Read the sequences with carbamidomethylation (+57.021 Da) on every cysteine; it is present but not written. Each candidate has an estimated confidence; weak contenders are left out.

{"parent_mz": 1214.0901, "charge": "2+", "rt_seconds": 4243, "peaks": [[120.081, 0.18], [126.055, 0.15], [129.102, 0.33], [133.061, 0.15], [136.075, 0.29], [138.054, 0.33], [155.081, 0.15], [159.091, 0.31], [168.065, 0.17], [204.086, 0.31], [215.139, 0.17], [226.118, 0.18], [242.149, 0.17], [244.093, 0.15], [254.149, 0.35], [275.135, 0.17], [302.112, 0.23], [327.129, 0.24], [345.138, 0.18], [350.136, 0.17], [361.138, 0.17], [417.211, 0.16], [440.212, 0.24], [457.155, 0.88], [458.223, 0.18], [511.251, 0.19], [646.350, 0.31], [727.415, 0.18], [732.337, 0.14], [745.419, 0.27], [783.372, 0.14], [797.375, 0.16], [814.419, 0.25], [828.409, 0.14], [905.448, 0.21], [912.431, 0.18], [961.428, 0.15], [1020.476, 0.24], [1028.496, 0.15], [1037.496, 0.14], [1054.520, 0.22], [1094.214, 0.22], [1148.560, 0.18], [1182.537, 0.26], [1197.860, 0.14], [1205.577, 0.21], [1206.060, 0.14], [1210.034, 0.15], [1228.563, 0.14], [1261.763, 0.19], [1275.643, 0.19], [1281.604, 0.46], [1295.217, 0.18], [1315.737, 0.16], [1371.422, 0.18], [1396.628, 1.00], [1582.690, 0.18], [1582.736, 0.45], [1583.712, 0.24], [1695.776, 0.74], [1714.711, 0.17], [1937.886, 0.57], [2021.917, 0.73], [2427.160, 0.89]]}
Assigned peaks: {"y(1)": 133.061, "Imm-Y": 136.075, "b(2)": 155.081, "Imm-W": 159.091, "b(3)": 254.149, "y(3)": 275.135, "internal QDT-H2O": 327.129, "internal QDT": 345.138, "b(4)": 417.211, "internal IQDT": 458.223, "b(6)": 646.350, "b(7)-H2O": 727.415, "b(7)": 745.419, "y(8)-NH3": 828.409, "b(8)": 905.448, "b(15)²⁺": 912.431, "b(16)-NH3²⁺": 961.428, "b(17)²⁺": 1020.476, "precursor-NH3²⁺": 1205.577, "y(11)-NH3": 1228.563, "b(11)": 1281.604, "b(13)": 1582.736, "b(17)-H2O": 2021.917, "precursor": 2427.160}
ID: PGVYTKVCNYVDWIQDTIAAN [firm]
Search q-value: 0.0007; Observed mass: 2426.166 Da; Order not shown by the fragments: P1-G2, T5-K6, N9-V11, D12-W13, I14-Q15, D16-T17

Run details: Biological source: Mus musculus. The study asks whether raised plasma GLP-1 and PYY after bariatric surgery come from changes in gut hormone production. Peptides were profiled in stomach, intestinal regions and pancreas of mice after vertical sleeve gastrectomy or sham surgery. Sample details: extract: 80% acetonitrile supernatant, HLB solid phase extraction, reduced and alkylated peptides. Measurement was carried out with no protease digestion. What were the spectra measured on? Q Exactive.